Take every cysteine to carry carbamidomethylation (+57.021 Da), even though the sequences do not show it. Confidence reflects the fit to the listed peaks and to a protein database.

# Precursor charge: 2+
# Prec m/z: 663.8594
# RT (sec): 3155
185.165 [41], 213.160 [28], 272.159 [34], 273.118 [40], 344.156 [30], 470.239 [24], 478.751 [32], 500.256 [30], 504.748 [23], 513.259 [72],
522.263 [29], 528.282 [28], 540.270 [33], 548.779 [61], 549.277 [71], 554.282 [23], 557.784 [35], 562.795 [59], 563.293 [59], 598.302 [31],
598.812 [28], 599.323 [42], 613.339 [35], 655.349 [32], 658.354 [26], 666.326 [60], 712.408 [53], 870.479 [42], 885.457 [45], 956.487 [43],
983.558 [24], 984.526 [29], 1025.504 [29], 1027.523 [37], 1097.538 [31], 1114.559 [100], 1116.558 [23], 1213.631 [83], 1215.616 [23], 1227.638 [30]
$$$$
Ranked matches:
- ITGNASAIVS[-18.0106]NAAR - 0.35
Precursor neutral mass: 1325.704 Da
Assignments: 1213.631 [y13+] | 712.408 [y7+] | 599.323 [y6+] | 870.479 [y9+] | 273.118 [int(TGN)] | 272.159 [b3+] | 655.349 [precursor-NH3++] | 344.156 [int(TGNA)] | 500.256 [y5+] | 528.282 [y11++]

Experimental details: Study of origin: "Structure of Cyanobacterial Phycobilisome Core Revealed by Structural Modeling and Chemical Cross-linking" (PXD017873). The sample is from Synechocystis sp. PCC 6803 substr. GT-S. Digestion protease: trypsin. Spectra from Q Exactive HF.